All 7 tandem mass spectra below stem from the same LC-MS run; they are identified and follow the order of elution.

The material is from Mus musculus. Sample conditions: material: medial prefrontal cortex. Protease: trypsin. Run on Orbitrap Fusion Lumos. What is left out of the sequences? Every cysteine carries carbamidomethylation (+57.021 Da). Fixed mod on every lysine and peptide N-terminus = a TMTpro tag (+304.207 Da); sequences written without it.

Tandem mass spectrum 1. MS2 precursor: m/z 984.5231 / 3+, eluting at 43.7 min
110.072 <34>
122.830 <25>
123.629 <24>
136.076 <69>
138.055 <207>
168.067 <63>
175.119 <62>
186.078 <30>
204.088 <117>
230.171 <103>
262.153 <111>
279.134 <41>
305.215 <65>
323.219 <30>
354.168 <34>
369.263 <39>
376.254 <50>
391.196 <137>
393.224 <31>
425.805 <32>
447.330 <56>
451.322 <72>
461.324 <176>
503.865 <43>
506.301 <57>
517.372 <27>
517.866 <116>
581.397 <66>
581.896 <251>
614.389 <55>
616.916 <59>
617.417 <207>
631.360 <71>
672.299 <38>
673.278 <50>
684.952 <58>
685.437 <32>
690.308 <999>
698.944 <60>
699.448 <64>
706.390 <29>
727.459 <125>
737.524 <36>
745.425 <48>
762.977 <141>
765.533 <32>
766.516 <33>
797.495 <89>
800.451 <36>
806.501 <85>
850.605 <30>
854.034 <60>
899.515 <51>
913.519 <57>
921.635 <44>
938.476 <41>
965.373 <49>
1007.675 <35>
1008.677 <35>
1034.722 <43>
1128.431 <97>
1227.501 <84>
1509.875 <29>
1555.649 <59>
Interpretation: KLAIQAYGASIVYCDPSDESR (very high)
Peak annotations:
175.12 y1+
262.15 y2+
391.20 y3+
690.31 y6+
965.37 y8+
1128.43 y9+
1227.50 y10+
737.52 b1+
369.26 b1++
850.61 b2+
425.81 b2++
921.64 b3+
461.32 b3++
1034.72 b4+
517.87 b4++
581.90 b5++
617.42 b6++
698.94 b7++
727.46 b8++
762.98 b9++
806.50 b10++
672.30 y6-H2O+
673.28 y6-NH3+
797.50 b10-H2O++
854.03 b11-H2O++
136.08 Y immonium
305.22 whole tag
699.45 b7++ M+1

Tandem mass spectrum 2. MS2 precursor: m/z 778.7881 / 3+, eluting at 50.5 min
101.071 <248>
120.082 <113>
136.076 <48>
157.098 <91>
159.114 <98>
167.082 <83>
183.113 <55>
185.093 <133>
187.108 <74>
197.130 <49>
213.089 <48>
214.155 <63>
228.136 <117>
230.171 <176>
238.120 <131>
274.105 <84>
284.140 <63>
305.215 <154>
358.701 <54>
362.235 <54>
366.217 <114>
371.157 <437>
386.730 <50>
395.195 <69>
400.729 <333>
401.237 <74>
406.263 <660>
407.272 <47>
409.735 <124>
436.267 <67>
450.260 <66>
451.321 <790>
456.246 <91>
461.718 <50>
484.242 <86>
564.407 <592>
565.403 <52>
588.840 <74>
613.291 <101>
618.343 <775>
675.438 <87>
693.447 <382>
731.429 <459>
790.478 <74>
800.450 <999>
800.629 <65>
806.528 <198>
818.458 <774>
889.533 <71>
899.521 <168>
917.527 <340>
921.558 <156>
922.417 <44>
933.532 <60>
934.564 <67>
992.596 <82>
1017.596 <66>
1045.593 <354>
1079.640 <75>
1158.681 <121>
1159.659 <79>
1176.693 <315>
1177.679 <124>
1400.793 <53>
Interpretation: TPDLSVQLPSADLELK (very high)
Peak annotations:
451.32 y1+
564.41 y2+
693.45 y3+
806.53 y4+
921.56 y5+
992.60 y6+
1079.64 y7+
1176.69 y8+
588.84 y8++
406.26 b1+
618.34 b3+
731.43 b4+
818.46 b5+
917.53 b6+
1045.59 b7+
1158.68 b8+
675.44 y3-H2O+
1159.66 y8-NH3+
1400.79 y10-NH3+
800.45 b5-H2O+
899.52 b6-H2O+
889.53 a6+
1017.60 a7+
157.10 int. PS-CO
159.11 int. SV-CO
167.08 int. PS-H2O
185.09 int. PS
187.11 int. SV
213.09 int. PD
228.14 int. VQ
274.11 int. SAD
371.16 int. PSAD
484.24 int. PSADL
101.07 Q immonium
305.22 whole tag

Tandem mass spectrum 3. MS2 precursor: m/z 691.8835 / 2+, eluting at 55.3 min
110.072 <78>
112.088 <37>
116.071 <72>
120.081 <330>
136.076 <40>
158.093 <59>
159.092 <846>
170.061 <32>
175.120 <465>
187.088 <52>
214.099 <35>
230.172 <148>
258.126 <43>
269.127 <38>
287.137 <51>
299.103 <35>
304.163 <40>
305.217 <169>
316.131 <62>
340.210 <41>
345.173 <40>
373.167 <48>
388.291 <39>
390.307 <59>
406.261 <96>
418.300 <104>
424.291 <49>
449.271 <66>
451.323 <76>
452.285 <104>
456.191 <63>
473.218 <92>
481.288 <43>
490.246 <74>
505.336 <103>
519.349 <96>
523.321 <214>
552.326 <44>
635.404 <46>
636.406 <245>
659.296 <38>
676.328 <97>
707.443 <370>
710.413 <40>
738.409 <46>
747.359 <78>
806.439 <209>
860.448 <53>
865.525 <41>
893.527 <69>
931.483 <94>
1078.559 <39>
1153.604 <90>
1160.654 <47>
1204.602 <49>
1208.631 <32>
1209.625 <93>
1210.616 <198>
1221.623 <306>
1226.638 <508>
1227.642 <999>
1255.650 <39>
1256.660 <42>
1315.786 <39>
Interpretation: FALAWWER (very high)
Peak annotations:
175.12 y1+
304.16 y2+
490.25 y3+
676.33 y4+
747.36 y5+
860.45 y6+
931.48 y7+
452.29 b1+
523.32 b2+
636.41 b3+
707.44 b4+
893.53 b5+
1208.63 b7+
158.09 y1-NH3+
287.14 y2-NH3+
473.22 y3-NH3+
659.30 y4-NH3+
424.29 a1+
865.53 a5+
258.13 int. AW
316.13 int. WE
345.17 int. WW-CO
373.17 int. WW
112.09 R-NH3 immonium
120.08 F immonium
159.09 W immonium
305.22 whole tag

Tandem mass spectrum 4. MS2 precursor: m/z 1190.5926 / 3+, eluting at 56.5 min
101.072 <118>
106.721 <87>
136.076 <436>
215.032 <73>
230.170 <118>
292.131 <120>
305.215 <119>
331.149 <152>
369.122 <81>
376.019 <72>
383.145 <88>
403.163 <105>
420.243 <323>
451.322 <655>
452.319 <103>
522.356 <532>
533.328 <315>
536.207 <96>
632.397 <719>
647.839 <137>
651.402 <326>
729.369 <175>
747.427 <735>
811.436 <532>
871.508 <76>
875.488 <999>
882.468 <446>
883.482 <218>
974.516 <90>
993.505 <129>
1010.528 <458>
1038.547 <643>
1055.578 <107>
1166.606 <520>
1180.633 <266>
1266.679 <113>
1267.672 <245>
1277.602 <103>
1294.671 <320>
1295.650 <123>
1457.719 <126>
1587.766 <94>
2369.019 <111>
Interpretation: DLVDQYQQYEDASCGLLSGLQACEAK (very high)
Peak annotations:
451.32 y1+
522.36 y2+
651.40 y3+
811.44 y4+
882.47 y5+
1010.53 y6+
1180.63 y8+
1267.67 y9+
420.24 b1+
533.33 b2+
632.40 b3+
747.43 b4+
875.49 b5+
1038.55 b6+
1166.61 b7+
1294.67 b8+
1457.72 b9+
993.51 y6-NH3+
292.13 int. QY
101.07 Q immonium
136.08 Y immonium
305.22 whole tag

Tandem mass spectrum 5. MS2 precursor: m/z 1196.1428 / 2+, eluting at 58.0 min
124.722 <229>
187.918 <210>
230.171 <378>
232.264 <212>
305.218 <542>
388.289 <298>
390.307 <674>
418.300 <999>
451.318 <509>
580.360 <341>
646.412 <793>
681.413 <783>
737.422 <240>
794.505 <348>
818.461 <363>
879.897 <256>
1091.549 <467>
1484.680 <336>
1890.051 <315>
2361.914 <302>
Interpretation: IIDGDGTDMFDIITEK (very high)
Peak annotations:
451.32 y1+
580.36 y2+
681.41 y3+
794.51 y4+
418.30 b1+
646.41 b3+
818.46 b5+
1091.55 b8+
1484.68 b11+
390.31 a1+
305.22 whole tag

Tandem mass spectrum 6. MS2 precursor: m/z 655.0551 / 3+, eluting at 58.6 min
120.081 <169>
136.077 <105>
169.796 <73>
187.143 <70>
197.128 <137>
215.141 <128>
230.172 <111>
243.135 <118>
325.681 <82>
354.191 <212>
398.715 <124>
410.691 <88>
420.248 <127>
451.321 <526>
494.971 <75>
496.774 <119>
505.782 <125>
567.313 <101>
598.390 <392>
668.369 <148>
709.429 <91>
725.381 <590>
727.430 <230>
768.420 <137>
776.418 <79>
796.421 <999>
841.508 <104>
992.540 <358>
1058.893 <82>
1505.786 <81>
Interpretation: DFTGAITLLEFK (very high)
Peak annotations:
451.32 y1+
598.39 y2+
727.43 y3+
420.25 b1+
567.31 b2+
668.37 b3+
725.38 b4+
796.42 b5+
709.43 y3-H2O+
992.54 b7-H2O+
768.42 a5+
187.14 int. IT-CO
197.13 int. IT-H2O
215.14 int. IT
243.14 int. LE
120.08 F immonium

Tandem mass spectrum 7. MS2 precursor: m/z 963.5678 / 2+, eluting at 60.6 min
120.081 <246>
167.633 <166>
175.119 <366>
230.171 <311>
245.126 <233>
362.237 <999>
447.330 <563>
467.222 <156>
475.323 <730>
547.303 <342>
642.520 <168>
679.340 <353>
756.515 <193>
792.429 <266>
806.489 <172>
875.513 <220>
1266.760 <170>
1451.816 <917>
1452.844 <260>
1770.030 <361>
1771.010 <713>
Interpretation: GLPFSSFLILPFQR (high)
Peak annotations:
175.12 y1+
547.30 y4+
1451.82 y12+
362.24 b1+
475.32 b2+
806.49 b5+
1266.76 b9+
875.51 b6-H2O+
447.33 a2+
120.08 F immonium